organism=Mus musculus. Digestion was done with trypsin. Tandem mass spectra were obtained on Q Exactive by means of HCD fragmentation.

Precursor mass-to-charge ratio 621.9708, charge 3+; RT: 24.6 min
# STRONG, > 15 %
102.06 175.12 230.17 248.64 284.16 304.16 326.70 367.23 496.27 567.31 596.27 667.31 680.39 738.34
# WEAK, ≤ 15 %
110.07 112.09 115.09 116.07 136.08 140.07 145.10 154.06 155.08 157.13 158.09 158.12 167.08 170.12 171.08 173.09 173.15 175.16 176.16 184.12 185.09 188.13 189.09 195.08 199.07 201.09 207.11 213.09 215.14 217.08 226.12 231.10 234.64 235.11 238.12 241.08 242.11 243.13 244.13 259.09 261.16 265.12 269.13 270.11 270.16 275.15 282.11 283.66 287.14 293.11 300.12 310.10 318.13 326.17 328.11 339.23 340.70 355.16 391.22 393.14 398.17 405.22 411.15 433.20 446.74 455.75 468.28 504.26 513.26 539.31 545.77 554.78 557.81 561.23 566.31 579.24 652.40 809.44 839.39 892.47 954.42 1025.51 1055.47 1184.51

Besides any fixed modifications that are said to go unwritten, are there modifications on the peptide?
Yes. The peptide carries the following: a TMT 6/10/11-plex tag on the N-terminus.

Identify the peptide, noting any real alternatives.
1) (tmt)-HEAIETDTAAYEER 99%

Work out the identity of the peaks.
{"175.12": "y1+", "304.16": "y2+", "433.20": "y3+", "596.27": "y4+", "667.31": "y5+", "738.34": "y6+", "839.39": "y7+", "954.42": "y8+", "1055.47": "y9+", "1184.51": "y10+", "367.23": "b1+", "184.12": "b1++", "496.27": "b2+", "248.64": "b2++", "567.31": "b3+", "284.16": "b3++", "680.39": "b4+", "340.70": "b4++", "809.44": "b5+", "405.22": "b5++", "455.75": "b6++", "1025.51": "b7+", "513.26": "b7++", "158.09": "y1-NH3+", "287.14": "y2-NH3+", "579.24": "y4-NH3+", "275.15": "b3-H2O++", "892.47": "b6-H2O+", "446.74": "b6-H2O++", "504.26": "b7-H2O++", "554.78": "b8-H2O++", "339.23": "a1+", "468.28": "a2+", "539.31": "a3+", "652.40": "a4+", "145.10": "internal TA-CO", "155.08": "internal TA-H2O", "173.09": "internal TA", "189.09": "internal TD-CO", "199.07": "internal TD-H2O", "201.09": "internal EA", "207.11": "internal AY-CO", "213.09": "internal ET-H2O", "215.14": "internal IE-CO", "217.08": "internal TD", "226.12": "internal TAA-H2O", "231.10": "internal ET", "235.11": "internal AY", "241.08": "internal EE-H2O", "243.13": "internal IE", "244.13": "internal TAA", "259.09": "internal EE", "265.12": "internal YE-CO", "293.11": "internal YE", "300.12": "internal TDT-H2O", "318.13": "internal TDT", "102.06": "immonium E", "110.07": "immonium H", "112.09": "immonium R-NH3", "136.08": "immonium Y", "230.17": "intact tag"}

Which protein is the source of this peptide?
Spectrin beta chain, erythrocytic (Sptb, P15508), residues 456 to 469.

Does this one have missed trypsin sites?
Count: 0.